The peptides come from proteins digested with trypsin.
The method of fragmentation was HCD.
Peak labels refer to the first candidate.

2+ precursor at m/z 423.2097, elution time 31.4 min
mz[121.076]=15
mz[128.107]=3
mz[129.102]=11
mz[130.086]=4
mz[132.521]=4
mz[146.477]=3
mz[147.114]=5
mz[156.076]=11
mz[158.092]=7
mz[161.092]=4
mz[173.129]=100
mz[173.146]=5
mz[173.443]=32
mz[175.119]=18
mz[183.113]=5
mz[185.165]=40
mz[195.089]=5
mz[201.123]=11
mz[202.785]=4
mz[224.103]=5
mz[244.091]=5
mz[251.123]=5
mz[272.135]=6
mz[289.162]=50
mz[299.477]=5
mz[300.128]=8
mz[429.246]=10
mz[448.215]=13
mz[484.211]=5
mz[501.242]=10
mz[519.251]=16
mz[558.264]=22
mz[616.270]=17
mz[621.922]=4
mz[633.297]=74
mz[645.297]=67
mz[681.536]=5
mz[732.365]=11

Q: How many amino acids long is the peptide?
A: A total of 8 residues.

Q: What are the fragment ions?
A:
175.12	y1 +R
289.16	y2 +N
501.24	y4 +PD
251.12	y4^2+
558.26	y5 +G
645.30	y6 +S
201.12	b2 +SL
158.09	y1-NH3
272.14	y2-NH3
484.21	y4-NH3
183.11	b2-H2O
173.13	a2

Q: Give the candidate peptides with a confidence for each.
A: SLSGPDNR
Match confidence: 99%